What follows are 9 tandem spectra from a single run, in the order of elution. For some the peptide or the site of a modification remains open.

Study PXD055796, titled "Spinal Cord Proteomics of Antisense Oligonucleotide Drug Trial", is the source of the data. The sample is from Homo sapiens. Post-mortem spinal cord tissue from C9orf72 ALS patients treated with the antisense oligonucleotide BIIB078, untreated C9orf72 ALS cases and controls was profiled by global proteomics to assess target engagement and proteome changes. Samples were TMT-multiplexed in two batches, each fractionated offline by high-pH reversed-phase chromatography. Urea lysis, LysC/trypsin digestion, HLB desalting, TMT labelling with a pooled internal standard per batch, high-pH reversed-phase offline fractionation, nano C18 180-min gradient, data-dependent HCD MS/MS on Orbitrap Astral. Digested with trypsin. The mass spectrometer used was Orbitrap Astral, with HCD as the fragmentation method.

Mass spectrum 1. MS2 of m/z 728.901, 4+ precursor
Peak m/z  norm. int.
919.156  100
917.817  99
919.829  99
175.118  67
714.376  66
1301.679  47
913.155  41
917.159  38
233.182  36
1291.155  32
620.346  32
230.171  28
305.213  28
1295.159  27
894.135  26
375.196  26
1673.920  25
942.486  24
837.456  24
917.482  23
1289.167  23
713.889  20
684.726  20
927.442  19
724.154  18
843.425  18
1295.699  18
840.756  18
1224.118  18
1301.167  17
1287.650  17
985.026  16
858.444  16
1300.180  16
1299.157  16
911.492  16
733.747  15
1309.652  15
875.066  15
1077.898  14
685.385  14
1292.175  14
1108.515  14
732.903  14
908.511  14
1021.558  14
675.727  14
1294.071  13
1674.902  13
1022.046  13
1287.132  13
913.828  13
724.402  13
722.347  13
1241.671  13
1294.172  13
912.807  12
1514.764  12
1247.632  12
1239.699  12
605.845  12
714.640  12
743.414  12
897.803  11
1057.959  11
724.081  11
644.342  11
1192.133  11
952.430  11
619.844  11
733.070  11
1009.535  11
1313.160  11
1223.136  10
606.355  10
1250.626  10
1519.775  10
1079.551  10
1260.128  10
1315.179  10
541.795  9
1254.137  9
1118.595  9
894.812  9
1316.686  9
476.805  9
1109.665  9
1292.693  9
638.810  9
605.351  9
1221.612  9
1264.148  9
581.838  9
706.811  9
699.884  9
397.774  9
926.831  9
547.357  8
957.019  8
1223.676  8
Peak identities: 175.118 [y1 +R]; 375.196 [y3 +AE]; 714.376 [y6 +PLE]; 843.425 [y7 +E]; 724.402 [y10 2+ +ATK(tmtpro)]; 1673.920 [y12 +PE]; 837.456 [y12 2+]; 397.774 [b2 2+ +(tmtpro)-K(tmtpro)G]; 1109.665 [b5 +GEE]; 619.844 [b6 2+ +E]; 732.903 [b8 2+ +PE]; 913.155 [b17 3+]; 1295.699 [b16-H2O 2+]; 724.154 [parent-H2O 4+]; 305.213 [intact tag]; 620.346 [b6 2+ isotope]
Candidates:
#1 (tmtpro)-K(tmtpro)GGEEEPEATK(tmtpro)EPLEAER isolated at M+1 - 80%

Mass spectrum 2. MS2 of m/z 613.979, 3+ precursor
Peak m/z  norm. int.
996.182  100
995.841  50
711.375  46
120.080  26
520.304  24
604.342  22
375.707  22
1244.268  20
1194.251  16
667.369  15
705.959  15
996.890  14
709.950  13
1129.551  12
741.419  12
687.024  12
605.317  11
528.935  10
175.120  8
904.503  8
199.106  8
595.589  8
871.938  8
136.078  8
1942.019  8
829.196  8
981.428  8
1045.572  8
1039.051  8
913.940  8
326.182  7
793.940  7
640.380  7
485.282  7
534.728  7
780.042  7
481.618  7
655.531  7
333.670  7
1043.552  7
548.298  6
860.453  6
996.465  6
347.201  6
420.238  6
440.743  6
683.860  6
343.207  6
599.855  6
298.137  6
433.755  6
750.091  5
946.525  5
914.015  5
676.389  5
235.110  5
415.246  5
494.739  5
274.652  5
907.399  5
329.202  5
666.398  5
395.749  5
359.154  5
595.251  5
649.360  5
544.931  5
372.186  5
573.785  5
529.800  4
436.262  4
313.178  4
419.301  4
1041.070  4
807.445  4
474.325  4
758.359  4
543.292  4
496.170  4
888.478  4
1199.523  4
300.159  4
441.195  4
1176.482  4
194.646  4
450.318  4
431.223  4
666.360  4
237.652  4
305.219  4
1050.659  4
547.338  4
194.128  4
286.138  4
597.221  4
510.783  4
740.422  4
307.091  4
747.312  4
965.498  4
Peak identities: 175.120 [y1 +R]; 343.207 [y3 +PA]; 485.282 [y5 +AA]; 711.375 [y7 +PE]; 520.304 [b3 +(tmtpro)-AGS]; 667.369 [b4 +F]; 326.182 [y3-NH3]; 996.465 [y10-H2O]; 649.360 [b4-H2O]; 120.080 [immonium F]
Candidates:
#1 (tmtpro)-AGSFTGTSDPEAAPAR isolated at M+1 - 75%

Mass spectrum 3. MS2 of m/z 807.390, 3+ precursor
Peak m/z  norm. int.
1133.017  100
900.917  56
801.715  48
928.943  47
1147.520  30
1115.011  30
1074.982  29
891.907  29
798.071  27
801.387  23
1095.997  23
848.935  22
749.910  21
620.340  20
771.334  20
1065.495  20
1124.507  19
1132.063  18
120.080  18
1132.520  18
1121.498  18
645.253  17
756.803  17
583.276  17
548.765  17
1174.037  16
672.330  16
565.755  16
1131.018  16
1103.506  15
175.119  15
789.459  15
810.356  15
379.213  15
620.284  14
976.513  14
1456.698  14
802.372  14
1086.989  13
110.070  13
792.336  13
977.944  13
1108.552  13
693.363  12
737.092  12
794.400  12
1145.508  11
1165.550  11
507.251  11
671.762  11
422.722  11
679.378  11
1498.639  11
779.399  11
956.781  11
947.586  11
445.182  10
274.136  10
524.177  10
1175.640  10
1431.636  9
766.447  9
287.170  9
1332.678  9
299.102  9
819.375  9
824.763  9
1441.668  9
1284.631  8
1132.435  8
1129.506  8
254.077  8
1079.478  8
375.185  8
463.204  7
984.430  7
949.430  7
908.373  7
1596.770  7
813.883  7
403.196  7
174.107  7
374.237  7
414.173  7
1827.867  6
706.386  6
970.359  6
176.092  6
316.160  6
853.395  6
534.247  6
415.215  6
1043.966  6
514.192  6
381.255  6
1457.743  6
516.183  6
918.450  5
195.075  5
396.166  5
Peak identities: 175.119 [y1 +R]; 507.251 [y5]; 620.340 [y6 +I]; 794.400 [y8 +SS]; 1108.552 [y11 +SLN]; 1456.698 [y14 +NSF]; 928.943 [y17 2+ +RDE]; 1165.550 [b8]; 583.276 [b8 2+]; 813.883 [b12 2+]; 900.917 [b14 2+ +SS]; 316.160 [y3-NH3]; 403.196 [y4-NH3]; 977.944 [y18-NH3 2+]; 1147.520 [b8-H2O]; 891.907 [b14-H2O 2+]; 1079.478 [b18-NH3 2+]; 1115.011 [b19-NH3 2+]; 801.387 [parent-H2O 3+]; 801.715 [parent-NH3 3+]; 375.185 [SSIS internal]; 120.080 [immonium F]
Candidates:
#1 (tmtpro)-SGDRDENSFSLNSSISSSAR - 80%

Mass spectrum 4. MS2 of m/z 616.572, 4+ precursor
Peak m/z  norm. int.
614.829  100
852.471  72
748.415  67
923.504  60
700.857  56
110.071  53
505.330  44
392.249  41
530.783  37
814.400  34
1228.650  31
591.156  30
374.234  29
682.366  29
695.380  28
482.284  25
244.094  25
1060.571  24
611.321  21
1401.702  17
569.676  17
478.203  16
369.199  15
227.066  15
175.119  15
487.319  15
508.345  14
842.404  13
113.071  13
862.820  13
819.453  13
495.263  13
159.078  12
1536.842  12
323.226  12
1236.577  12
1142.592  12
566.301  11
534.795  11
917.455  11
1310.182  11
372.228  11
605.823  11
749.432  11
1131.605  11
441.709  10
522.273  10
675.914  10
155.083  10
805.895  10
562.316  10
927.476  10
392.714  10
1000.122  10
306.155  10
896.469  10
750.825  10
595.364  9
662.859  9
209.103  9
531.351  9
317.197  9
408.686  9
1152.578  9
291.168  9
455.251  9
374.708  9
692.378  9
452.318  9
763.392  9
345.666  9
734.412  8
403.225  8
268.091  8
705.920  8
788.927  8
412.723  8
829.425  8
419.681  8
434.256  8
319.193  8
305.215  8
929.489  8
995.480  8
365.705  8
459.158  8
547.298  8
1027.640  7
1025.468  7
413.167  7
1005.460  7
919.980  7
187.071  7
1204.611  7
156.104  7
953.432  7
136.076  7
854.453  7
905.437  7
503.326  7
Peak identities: 175.119 [y1 +R]; 369.199 [y3 +GH]; 482.284 [y4 +L]; 611.321 [y5 +E]; 682.366 [y6 +A]; 852.471 [y8 +GL]; 923.504 [y9 +A]; 1060.571 [y10 +H]; 530.783 [y10 2+]; 1131.605 [y11 +A]; 566.301 [y11 2+]; 1228.650 [y12 +P]; 614.829 [y12 2+]; 700.857 [y14 2+ +GD]; 392.249 [b1 +(tmtpro)-S]; 505.330 [b2 +L]; 748.415 [b4 +QD]; 819.453 [b5 +A]; 763.392 [b20 3+]; 522.273 [y10-NH3 2+]; 605.823 [y12-H2O 2+]; 487.319 [b2-H2O]; 159.078 [AS internal]; 187.071 [DA internal]; 209.103 [AH internal]; 244.094 [QD internal]; 306.155 [PAH internal]; 547.298 [PAHAGL internal]; 110.071 [immonium H]; 305.215 [intact tag]
Candidates:
#1 (tmtpro)-SLQDASRGDPAHAGLAELGHR isolated at M+1 - 90%
Elemental formula: C97[13C]7H169N33[15N]2O34
Cleavages seen: 15 of 20
Protein's organism: Homo sapiens

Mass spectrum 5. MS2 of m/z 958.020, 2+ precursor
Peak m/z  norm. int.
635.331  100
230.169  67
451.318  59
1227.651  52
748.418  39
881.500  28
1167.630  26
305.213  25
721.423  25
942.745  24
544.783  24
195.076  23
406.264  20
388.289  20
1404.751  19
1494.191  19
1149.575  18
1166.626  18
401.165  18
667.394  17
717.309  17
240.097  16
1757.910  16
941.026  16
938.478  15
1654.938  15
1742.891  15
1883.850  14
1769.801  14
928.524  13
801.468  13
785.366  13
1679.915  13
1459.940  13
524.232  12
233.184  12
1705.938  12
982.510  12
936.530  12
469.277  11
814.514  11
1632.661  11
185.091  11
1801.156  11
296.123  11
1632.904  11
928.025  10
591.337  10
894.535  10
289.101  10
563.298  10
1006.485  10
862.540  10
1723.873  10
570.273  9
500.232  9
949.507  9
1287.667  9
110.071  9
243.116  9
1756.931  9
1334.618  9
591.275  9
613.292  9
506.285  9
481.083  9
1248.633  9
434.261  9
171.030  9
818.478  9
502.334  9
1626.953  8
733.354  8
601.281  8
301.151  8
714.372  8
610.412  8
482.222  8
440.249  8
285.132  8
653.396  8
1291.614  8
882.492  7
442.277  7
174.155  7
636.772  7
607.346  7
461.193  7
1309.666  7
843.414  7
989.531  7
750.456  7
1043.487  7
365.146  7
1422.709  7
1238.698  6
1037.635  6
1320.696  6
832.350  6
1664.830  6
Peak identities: 451.318 [y1 +K(tmtpro)]; 667.394 [y3 +TD]; 881.500 [y5 +DV]; 1166.626 [y8 +PST]; 506.285 [b2 +(tmtpro)-SN]; 635.331 [b3 +E]; 748.418 [b4 +I]; 1149.575 [y8-NH3]; 607.346 [a3]; 401.165 [PSTD internal]; 500.232 [PSTDV internal]; 601.281 [PSTDVT internal]; 305.213 [intact tag]; 1167.630 [y8 isotope]
Candidates:
#1 (tmtpro)-SNEIPSTDVTDK(tmtpro) isolated at M+1 - 99%
Elemental formula: C69[13C]14H138N16[15N]4O30
Cleavages seen: 6 of 11
Protein's organism: Homo sapiens

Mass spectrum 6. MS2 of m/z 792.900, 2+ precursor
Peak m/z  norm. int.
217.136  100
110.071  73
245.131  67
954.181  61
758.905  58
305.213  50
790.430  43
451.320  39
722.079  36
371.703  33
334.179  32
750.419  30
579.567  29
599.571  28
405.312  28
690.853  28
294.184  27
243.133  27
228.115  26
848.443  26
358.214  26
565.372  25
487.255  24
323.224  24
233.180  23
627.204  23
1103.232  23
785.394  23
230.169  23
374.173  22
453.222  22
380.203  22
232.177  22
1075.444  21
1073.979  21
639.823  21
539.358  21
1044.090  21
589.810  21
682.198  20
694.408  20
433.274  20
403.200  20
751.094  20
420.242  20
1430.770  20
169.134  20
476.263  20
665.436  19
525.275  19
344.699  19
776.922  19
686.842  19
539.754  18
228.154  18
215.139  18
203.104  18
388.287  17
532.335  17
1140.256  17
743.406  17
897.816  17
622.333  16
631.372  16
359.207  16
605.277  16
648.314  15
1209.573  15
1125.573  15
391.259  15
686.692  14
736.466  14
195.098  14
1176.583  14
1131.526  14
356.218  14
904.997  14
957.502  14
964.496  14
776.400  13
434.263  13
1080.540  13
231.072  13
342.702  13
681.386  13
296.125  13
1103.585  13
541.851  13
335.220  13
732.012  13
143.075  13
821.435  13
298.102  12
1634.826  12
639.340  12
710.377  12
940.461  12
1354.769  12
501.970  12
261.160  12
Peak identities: 451.320 [y1 +K(tmtpro)]; 565.372 [y2 +N]; 694.408 [y3 +E]; 245.131 [b2 +LM]; 358.214 [b3 +I]; 487.255 [b4 +E]; 1080.540 [y7-H2O]; 1209.573 [y8-H2O]; 217.136 [a2]; 305.213 [intact tag]
Candidates:
#1 LMIEMDGTENK(tmtpro) - 75%

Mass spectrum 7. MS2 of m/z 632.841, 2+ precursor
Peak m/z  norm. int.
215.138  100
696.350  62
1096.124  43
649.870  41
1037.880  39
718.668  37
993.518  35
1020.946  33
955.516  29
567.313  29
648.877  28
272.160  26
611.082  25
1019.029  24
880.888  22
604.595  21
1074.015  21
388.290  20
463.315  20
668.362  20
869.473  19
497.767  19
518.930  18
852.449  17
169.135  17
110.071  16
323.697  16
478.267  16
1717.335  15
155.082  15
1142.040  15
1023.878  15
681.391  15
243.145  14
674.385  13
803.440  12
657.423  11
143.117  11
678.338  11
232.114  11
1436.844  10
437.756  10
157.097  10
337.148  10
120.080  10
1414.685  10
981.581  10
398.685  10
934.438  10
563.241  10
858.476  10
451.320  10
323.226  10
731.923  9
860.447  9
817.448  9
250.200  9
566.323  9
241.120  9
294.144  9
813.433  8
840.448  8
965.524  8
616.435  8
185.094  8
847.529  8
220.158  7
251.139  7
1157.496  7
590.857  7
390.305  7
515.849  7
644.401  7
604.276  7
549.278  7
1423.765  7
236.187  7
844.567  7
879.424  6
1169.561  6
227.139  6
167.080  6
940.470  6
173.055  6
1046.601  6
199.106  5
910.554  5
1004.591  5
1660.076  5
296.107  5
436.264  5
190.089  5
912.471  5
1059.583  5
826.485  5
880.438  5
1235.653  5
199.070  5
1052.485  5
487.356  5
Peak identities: 215.138 [y2 +PV]; 272.160 [y3 +G]; 567.313 [b2 +(tmtpro)-DF]; 696.350 [b3 +E]; 880.438 [b5 +PS]; 993.518 [b6 +L]; 678.338 [b3-H2O]; 668.362 [a3]; 965.524 [a6]; 120.080 [immonium F]
Candidates:
#1 (tmtpro)-DFEPSLGPV - 95%
Elemental formula: C52[13C]7H90N10[15N]2O18
Cleavages seen: 5 of 8
Protein's organism: Homo sapiens

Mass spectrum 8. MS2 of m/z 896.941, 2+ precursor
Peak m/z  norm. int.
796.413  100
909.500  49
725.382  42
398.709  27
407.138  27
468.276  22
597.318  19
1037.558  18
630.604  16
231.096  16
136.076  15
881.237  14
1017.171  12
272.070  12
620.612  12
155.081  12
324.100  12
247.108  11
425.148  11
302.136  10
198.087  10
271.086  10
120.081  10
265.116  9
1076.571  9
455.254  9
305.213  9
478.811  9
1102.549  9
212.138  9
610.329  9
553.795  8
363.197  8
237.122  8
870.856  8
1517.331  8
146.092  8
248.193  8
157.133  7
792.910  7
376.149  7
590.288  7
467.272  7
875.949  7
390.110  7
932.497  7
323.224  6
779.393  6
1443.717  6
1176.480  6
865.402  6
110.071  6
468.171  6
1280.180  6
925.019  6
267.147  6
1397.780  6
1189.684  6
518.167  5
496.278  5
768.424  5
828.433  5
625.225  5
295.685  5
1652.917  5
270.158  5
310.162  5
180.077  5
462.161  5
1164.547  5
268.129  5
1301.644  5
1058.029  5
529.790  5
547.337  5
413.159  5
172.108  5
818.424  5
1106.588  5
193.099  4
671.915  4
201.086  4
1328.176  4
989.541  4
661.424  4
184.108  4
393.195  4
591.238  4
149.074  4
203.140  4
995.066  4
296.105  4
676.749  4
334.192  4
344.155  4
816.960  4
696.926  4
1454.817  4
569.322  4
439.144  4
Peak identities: 203.140 [y2 +AI]; 468.276 [b1 +(tmtpro)-Y]; 597.318 [b2 +E]; 725.382 [b3 +Q]; 796.413 [b4 +A]; 909.500 [b5 +I]; 1037.558 [b6 +Q]; 779.393 [b4-NH3]; 569.322 [a2]; 768.424 [a4]; 302.136 [TEA internal]; 407.138 [C(cam)YT-H2O internal]; 425.148 [C(cam)YT internal]; 136.076 [immonium Y]; 305.213 [intact tag]
Candidates:
#1 (tmtpro)-YEQAIQC(cam)YTEAI - 99%
Elemental formula: C73[13C]7H122N16[15N]2O26S
Cleavages seen: 7 of 11
Protein's organism: Homo sapiens

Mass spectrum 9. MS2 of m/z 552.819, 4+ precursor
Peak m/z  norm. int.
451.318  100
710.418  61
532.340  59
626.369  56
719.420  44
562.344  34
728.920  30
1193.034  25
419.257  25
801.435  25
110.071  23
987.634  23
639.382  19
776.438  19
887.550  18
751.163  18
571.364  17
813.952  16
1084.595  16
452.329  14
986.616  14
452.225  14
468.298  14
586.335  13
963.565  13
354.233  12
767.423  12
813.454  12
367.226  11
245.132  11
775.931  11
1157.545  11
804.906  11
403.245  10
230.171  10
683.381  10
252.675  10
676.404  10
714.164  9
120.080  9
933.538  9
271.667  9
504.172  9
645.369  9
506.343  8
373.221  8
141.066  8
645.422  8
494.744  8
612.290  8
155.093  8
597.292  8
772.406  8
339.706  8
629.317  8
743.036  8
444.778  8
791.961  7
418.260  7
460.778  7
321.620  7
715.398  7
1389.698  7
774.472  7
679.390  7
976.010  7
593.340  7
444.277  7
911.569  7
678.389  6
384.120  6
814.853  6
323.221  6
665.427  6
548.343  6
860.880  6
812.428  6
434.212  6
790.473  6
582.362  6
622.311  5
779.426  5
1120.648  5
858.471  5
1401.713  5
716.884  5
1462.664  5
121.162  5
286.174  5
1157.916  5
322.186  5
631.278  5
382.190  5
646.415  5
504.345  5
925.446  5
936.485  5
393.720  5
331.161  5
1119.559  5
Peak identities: 451.318 [y1 +K(tmtpro)]; 582.362 [y2 +M]; 639.382 [y3 +G]; 1084.595 [y7]; 419.257 [b1 +(tmtpro)-N]; 532.340 [b2 +I]; 645.422 [b3 +I]; 774.472 [b4 +E]; 887.550 [b5 +L]; 986.616 [b6 +V]; 562.344 [b7 2+ +H]; 626.369 [b8 2+ +Q]; 719.420 [b10 2+ +VS]; 813.454 [b12 2+ +MG]; 710.418 [b10-H2O 2+]; 775.931 [b11-H2O 2+]; 776.438 [b11-NH3 2+]; 504.345 [a2]; 452.225 [HQVS internal]; 110.071 [immonium H]; 813.952 [b12 2+ isotope]
Candidates:
#1 (tmtpro)-NIIELVHQVSMGMK(tmtpro) isolated at M+1 - 99%
Elemental formula: C85[13C]14H169N21[15N]4O26S2
Cleavages seen: 12 of 13
Protein's organism: Homo sapiens